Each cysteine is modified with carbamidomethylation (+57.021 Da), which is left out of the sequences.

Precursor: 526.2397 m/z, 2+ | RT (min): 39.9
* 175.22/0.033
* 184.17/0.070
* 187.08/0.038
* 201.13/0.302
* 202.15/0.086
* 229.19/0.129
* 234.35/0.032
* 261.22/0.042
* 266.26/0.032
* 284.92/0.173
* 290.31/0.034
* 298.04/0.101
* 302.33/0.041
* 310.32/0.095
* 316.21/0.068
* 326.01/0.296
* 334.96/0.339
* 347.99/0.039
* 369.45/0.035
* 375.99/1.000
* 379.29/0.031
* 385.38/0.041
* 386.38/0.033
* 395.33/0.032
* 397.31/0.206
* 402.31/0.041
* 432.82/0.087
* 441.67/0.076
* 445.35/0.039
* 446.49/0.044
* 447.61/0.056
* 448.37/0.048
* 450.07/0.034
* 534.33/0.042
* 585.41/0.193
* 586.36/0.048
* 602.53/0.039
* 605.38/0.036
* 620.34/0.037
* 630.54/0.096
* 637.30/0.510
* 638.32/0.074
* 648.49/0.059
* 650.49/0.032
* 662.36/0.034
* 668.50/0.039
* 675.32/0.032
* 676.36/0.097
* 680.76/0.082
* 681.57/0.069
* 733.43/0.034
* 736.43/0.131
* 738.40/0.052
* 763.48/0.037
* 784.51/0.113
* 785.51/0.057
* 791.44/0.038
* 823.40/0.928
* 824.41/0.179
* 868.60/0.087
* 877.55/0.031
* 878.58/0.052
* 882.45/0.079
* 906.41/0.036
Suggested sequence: DISVNM(+15.99)DNK
Probability: 98%
Competing matches: none in contention
Modifications: oxidation on M6 | Precursor mass error: -0.3 ppm | Share of listed intensity explained: 41% | Source protein: TIGR03545 family protein (Bd2946, Q6MJ40) | Protein positions: 490-498 | Protein's organism: Bdellovibrio bacteriovorus | Order not fixed by the main ion series: D1-I2, N5-M6, N8-K9
Matched peaks:
- y7, 823.40
- y5, 637.30
- a2, 201.13
- b4-H2O, 397.31
- y7 13C, 824.41
- y6, 736.43
- b2, 229.19
- b3-H2O, 298.04
- b6, 676.36
- y5-H2O++, 310.32
- y5 13C, 638.32
- b3, 316.21
- y2, 261.22
- b7, 791.44
- y5-NH3, 620.34

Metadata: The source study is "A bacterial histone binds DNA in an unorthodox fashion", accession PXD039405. Recorded for this sample: organism: Bdellovibrio bacteriovorus; material: cells; extract: sucrose gradient top fraction (soluble cytosolic proteins); method: LTQ Orbitrap Velos, CID, 120 min stepped gradient. Digested with trypsin. Dissociation method: CID. Fragment masses are of low resolution, good to about 0.5 m/z.